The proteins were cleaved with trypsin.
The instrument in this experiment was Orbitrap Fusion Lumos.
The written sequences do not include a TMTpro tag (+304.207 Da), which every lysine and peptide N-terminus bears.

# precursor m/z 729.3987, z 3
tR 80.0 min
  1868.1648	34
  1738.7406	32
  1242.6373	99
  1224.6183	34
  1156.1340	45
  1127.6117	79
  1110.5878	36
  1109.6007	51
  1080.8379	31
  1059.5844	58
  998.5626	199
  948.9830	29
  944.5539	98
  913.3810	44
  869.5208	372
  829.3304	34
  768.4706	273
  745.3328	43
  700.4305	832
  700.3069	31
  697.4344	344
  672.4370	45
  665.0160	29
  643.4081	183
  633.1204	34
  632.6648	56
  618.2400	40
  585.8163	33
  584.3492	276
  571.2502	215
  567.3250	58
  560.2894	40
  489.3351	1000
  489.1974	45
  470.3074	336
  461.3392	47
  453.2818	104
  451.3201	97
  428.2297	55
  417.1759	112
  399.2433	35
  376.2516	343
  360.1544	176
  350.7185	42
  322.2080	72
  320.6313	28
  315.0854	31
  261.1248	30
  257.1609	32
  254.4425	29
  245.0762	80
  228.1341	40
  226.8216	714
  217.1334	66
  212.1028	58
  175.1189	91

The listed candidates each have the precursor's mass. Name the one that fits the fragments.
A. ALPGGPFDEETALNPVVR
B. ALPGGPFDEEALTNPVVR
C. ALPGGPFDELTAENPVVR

ALPGGPFDEETALNPVVR, option A. Series b and y, matched ions: 15 for A, 13 for B and 12 for C.

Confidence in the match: 99%
Matched peaks: 175.1189 -> y1+, 470.3074 -> y4+, 584.3492 -> y5+, 697.4344 -> y6+, 768.4706 -> y7+, 869.5208 -> y8+, 998.5626 -> y9+, 1127.6117 -> y10+, 1242.6373 -> y11+, 376.2516 -> b1+, 489.3351 -> b2+, 643.4081 -> b4+, 700.4305 -> b5+, 944.5539 -> b7+, 1059.5844 -> b8+, 257.1609 -> y2-NH3+, 453.2818 -> y4-NH3+, 567.3250 -> y5-NH3+, 1109.6007 -> y10-H2O+, 1110.5878 -> y10-NH3+, 1224.6183 -> y11-H2O+, 461.3392 -> a2+, 672.4370 -> a5+, 212.1028 -> internal NP, 228.1341 -> internal LN, 245.0762 -> internal DE, 360.1544 -> internal PFD, 417.1759 -> internal GPFD, 489.1974 -> internal PFDE, 571.2502 -> internal PGGPFD, 618.2400 -> internal PFDEE